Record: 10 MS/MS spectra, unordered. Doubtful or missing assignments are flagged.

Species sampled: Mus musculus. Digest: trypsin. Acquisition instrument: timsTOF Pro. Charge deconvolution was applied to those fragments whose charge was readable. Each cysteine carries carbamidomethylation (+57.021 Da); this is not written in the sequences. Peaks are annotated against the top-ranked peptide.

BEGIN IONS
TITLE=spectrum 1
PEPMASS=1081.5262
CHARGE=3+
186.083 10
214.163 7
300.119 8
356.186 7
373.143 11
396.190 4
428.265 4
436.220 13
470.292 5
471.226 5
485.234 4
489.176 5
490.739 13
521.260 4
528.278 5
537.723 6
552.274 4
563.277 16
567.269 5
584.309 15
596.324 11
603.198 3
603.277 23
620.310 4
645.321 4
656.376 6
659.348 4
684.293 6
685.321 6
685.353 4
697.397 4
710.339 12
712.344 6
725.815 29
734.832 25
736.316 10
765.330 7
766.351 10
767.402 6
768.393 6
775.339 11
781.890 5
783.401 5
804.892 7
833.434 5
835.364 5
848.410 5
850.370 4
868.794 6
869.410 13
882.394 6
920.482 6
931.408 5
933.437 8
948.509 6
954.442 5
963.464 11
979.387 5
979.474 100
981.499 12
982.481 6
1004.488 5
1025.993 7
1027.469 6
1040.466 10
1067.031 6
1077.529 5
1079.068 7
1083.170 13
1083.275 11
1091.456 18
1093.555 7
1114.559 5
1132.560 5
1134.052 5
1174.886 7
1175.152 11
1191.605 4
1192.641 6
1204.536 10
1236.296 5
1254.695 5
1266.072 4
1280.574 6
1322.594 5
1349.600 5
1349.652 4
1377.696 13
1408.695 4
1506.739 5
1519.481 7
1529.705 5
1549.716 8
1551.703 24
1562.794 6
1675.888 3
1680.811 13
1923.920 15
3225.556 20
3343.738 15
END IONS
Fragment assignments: no assignments
Proposed peptides: unidentified
Precursor neutral mass: 3241.557 Da

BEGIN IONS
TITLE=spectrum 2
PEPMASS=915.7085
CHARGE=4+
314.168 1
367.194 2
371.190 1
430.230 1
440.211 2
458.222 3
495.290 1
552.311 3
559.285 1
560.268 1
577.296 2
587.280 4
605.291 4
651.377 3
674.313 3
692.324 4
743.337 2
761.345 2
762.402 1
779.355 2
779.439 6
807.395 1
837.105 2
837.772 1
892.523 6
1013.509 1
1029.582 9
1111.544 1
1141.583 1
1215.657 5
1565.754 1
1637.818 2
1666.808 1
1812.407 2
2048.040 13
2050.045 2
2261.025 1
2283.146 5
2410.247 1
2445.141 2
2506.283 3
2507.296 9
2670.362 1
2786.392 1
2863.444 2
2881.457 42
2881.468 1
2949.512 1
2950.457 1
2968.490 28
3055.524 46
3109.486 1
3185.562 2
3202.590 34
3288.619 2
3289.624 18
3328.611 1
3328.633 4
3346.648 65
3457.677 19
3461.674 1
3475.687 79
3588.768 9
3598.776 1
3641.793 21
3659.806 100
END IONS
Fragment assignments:
367.194	y3 +GYK
495.290	y4 +K
552.311	y5 +G
651.377	y6 +V
779.439	y7 +Q
892.523	y8 +I
1029.582	y9 +H
1215.657	y10 +W
1637.818	y13 +YCV
2048.040	y17
1141.583	y19++ +PH
2410.247	y20 +K
2507.296	y21 +P
2670.362	y22 +Y
2881.457	y24 +PN
2968.490	y25 +S
3055.524	y26 +S
3202.590	y27 +F
3289.624	y28 +S
3346.648	y29 +G
3475.687	y30 +E
3588.768	y31 +L
314.168	b3 +ALE
371.190	b4 +G
458.222	b5 +S
605.291	b6 +F
692.324	b7 +S
779.355	b8 +S
2445.141	b22
2863.444	y24-H2O
2950.457	y25-H2O
3185.562	y27-NH3
3328.633	y29-H2O
3457.677	y30-H2O
440.211	b5-H2O
587.280	b6-H2O
674.313	b7-H2O
761.345	b8-H2O
1666.808	b30-H2O++
430.230	a5
577.296	a6
3659.806	parent
Proposed peptides:
1. ALEGSFSSPNYPKPHPELAYCVWHIQVGKGYK [99%]
Theoretical neutral mass: 3658.8031 Da
Share of listed intensity explained: 90%
Precursor neutral mass: 3658.805 Da
Residues the ladder does not order: P9-N10, P14-H15, P16-A19, Y20-V22, G30-K32

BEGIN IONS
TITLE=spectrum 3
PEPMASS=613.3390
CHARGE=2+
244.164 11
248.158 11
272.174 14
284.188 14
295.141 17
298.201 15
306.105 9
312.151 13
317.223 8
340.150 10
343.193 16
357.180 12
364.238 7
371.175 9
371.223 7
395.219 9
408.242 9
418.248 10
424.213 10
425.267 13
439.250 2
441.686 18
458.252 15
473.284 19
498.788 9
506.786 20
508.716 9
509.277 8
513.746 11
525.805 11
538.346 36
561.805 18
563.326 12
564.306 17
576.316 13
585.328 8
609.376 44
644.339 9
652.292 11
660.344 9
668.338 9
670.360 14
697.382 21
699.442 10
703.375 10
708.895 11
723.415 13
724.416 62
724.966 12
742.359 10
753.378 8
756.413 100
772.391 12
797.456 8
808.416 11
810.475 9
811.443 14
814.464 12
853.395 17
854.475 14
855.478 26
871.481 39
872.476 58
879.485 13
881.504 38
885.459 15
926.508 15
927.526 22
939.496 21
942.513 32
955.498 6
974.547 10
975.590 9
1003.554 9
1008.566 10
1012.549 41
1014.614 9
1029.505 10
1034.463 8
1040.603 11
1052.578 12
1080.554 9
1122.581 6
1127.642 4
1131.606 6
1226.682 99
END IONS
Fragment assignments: no assignments
Proposed peptides: unassigned
Precursor neutral mass: 1224.663 Da

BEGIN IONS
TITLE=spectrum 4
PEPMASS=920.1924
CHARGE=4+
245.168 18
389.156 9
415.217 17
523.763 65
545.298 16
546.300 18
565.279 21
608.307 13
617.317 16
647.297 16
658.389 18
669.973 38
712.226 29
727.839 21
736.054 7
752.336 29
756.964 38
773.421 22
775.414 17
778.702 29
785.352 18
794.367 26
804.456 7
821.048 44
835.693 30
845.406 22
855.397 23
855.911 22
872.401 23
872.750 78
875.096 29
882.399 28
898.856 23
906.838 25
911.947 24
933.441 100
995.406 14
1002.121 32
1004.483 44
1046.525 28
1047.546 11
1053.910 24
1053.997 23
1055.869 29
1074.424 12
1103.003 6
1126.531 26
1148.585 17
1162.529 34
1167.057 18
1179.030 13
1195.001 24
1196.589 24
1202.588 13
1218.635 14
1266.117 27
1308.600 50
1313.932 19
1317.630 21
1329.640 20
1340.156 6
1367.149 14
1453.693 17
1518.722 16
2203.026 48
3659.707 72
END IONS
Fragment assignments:
545.298	y4
658.389	y5 +L
773.421	y6 +D
933.441	y7 +C
1046.525	y8 +L
523.763	y8++
1218.635	y10 +AT
2203.026	b19
1266.117	b22++ +QEA
565.279	y9-H2O++
1329.640	y11-H2O
1196.589	y20-NH3++
415.217	EATL internal
Proposed peptides:
1. LYEAHGSHVDCWLHTSLPVQEATLCDLLEQR [90%]
Theoretical neutral mass: 3676.7403 Da
Share of listed intensity explained: 25%
Precursor neutral mass: 3676.740 Da
Residues the ladder does not order: L1-V19, Q20-E21, L28-R31

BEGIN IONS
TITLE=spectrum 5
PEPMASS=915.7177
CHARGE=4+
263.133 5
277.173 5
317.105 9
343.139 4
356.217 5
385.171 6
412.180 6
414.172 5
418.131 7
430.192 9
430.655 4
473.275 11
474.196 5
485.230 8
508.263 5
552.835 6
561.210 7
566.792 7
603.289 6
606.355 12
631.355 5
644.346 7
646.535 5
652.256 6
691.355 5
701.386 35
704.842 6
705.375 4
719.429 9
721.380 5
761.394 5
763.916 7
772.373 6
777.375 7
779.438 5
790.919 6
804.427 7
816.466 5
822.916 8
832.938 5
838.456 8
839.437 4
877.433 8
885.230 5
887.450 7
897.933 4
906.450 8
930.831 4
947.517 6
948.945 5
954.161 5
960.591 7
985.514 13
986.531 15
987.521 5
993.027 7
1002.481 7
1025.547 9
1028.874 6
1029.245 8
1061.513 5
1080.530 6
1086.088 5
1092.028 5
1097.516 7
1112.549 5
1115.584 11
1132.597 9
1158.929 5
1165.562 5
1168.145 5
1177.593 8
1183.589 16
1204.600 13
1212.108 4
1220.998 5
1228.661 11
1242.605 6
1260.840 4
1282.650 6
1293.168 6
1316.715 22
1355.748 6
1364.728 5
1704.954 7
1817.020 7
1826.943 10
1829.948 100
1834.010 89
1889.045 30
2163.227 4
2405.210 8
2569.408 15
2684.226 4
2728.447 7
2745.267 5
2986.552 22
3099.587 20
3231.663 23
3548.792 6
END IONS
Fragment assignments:
701.386	y6
838.456	y7 +H
985.514	y8 +F
1132.597	y9 +F
566.792	y9++
1316.715	y11 +LA
2163.227	y18
1168.145	y20++ +TA
2569.408	y22 +PH
2986.552	y25 +EQC
3099.587	y26 +L
887.450	y30++++
430.192	b4
1115.584	y9-NH3
412.180	b4-H2O
Proposed peptides:
1. ISNDMLEQCPHTAFKPLVYVLAFFHAVVQER [90%]
Theoretical neutral mass: 3658.8429 Da
Share of listed intensity explained: 20%
Precursor neutral mass: 3658.842 Da
Residues the ladder does not order: S2-D4, E7-C9, P10-H11, T12-A13, F14-V20, L21-A22, A26-R31

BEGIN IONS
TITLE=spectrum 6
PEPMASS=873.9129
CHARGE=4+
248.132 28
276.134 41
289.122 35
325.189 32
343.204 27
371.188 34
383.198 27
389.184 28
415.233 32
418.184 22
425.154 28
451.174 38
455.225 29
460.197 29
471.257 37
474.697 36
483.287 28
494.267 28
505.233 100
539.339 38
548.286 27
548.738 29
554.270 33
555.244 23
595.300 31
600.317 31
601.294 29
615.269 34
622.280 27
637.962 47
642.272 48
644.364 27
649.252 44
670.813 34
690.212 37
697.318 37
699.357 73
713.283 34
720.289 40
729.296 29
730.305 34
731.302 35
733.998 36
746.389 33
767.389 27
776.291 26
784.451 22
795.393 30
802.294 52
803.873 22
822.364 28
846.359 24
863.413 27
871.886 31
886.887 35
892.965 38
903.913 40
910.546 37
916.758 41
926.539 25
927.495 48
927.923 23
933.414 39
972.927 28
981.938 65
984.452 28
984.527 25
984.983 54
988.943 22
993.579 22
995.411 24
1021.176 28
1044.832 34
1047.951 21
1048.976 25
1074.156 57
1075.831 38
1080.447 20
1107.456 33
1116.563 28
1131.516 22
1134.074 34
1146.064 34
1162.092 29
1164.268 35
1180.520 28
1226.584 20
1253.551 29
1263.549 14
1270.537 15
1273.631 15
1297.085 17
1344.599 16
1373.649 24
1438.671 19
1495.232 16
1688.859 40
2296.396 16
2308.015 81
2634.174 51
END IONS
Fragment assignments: no assignments
Proposed peptides: unidentified
Precursor neutral mass: 3491.622 Da

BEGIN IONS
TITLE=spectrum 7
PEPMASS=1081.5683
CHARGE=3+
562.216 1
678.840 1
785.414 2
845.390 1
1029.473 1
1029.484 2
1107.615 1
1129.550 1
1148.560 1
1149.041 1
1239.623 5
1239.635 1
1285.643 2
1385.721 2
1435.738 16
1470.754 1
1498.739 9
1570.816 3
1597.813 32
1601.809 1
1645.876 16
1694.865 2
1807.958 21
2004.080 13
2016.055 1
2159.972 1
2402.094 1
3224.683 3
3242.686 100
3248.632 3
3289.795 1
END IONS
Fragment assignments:
1029.484	y9
1239.623	y11 +PL
1435.738	y13 +PV
1645.876	y15 +PI
845.390	b7
1129.550	b10 +VGQ
1285.643	b12 +VG
1498.739	b14 +VN
1597.813	b15 +V
1694.865	b16 +P
1807.958	b17 +I
2004.080	b19 +PV
1107.615	b21++ +PL
1470.754	a14
3242.686	parent
Proposed peptides:
1. KYAHMVDVGQVGVNVPIPVPLPMFSFTGSR [90%]
Theoretical neutral mass: 3241.6780 Da
Share of listed intensity explained: 89%
Precursor neutral mass: 3241.683 Da
Residues the ladder does not order: K1-D7, V8-Q10, V11-G12, V13-N14, P18-V19, P20-L21, P22-R30

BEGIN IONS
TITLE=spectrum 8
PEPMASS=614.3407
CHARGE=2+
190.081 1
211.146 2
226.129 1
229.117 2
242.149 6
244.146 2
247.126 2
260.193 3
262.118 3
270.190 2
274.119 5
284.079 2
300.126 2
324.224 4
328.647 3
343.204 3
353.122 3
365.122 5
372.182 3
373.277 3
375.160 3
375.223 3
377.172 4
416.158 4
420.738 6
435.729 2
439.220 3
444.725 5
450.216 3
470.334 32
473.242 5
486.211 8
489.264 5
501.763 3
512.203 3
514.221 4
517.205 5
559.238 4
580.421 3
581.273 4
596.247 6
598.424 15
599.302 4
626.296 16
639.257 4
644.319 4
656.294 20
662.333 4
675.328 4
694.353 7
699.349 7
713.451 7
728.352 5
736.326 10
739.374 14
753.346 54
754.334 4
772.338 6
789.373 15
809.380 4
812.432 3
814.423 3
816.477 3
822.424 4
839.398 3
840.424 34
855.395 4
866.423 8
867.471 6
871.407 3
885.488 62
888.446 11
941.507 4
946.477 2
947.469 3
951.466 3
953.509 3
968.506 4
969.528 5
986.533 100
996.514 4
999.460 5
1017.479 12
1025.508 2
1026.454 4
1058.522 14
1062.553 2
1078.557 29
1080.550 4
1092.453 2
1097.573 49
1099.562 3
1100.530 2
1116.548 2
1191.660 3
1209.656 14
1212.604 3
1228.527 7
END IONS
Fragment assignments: no assignments
Proposed peptides: none found
Precursor neutral mass: 1226.667 Da

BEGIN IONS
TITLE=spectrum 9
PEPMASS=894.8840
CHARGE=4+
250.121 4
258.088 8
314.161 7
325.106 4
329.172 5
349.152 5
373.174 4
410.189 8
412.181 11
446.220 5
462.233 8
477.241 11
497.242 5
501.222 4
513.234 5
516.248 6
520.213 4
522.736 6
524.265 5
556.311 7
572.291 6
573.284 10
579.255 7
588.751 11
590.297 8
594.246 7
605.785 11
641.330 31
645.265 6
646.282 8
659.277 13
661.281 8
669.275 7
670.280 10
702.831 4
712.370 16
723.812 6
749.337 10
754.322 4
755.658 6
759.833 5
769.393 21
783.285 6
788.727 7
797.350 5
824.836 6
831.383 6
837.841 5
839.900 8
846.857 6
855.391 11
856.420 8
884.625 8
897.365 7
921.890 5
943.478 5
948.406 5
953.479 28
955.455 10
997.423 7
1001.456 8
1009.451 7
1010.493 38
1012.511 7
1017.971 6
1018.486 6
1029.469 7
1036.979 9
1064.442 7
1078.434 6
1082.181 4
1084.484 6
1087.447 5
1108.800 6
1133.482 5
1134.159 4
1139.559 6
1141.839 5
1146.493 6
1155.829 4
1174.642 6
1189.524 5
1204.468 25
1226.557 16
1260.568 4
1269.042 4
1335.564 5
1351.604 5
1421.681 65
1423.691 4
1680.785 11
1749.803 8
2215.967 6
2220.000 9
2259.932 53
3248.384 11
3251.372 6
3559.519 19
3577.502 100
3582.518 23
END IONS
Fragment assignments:
516.248	y9++
1146.493	y10 +D
2259.932	y20
1335.564	y23++ +HCL
3248.384	y28
258.088	b2 +CP
522.736	b9++
1204.468	b10 +C
659.277	b11++ +L
837.841	y15-NH3++
594.246	b10-NH3++
749.337	b13-H2O++
Proposed peptides:
1. CPANSLYTHCLPTCLPSCSNPDGRCEGTSHK [75%]
Precursor neutral mass: 3575.507 Da

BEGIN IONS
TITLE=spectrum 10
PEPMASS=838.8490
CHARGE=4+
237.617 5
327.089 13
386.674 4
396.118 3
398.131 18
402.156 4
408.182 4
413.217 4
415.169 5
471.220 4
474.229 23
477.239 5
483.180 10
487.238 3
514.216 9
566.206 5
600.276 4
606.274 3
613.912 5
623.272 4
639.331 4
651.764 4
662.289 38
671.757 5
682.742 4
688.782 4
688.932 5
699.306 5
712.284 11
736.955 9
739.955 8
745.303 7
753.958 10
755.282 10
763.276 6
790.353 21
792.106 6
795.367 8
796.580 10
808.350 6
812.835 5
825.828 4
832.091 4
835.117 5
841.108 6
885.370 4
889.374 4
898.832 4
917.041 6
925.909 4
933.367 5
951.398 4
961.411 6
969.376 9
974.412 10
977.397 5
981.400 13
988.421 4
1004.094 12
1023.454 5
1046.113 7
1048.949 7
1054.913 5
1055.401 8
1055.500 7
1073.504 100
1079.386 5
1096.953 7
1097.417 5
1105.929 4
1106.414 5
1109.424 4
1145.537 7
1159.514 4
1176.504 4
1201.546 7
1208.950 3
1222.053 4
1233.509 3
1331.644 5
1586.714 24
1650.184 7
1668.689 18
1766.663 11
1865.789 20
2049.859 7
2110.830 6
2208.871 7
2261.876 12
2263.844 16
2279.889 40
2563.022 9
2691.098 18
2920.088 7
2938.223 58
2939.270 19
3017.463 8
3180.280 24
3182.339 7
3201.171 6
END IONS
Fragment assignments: no assignments
Proposed peptides: no confident match
Precursor neutral mass: 3351.367 Da